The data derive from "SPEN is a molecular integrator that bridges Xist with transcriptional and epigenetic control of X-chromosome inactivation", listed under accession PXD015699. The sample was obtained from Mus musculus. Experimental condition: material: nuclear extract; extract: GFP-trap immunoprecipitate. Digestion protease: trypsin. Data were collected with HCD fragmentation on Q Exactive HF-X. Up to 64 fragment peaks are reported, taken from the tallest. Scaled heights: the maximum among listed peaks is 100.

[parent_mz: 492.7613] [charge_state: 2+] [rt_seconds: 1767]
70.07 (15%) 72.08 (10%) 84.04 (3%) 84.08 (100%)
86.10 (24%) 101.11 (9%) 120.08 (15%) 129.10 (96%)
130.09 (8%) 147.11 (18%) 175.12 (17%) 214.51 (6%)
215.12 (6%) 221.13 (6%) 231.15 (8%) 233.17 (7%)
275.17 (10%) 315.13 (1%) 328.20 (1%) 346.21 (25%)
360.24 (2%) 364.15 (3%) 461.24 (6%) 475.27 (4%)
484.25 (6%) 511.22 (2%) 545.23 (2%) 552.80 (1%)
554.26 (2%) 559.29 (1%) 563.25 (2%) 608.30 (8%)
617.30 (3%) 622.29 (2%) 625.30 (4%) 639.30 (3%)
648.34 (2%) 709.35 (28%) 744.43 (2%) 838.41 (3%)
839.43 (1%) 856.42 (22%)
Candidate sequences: {"KFTFDAGAK": "firm, 99%"}
PTMs: none
Elemental formula: C46H69N11O13
Precursor error: +0.4 ppm
Explained intensity: 73%
Cleavages seen: 7 of 8
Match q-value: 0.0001
Protein: Polyribonucleotide 5'-hydroxyl-kinase Clp1 (Clp1, Q99LI9)
Precursor neutral mass: 983.508 Da
Residues whose order the peaks leave open: G7-A8
Peak annotations: immonium K-NH3 84.08 | y1-H2O 129.10 | y7 709.35 | y4 346.21 | y8 856.42 | y1 147.11 | immonium F 120.08 | y3 275.17 | a1 101.11 | y1-NH3 130.09 | y6 608.30 | y5 461.24 | prec-NH3^2 484.25 | b8 838.41 | internal TFD 364.15 | internal FTFD 511.22 | b5-NH3 622.29 | internal DAGA 315.13 | y4-H2O 328.20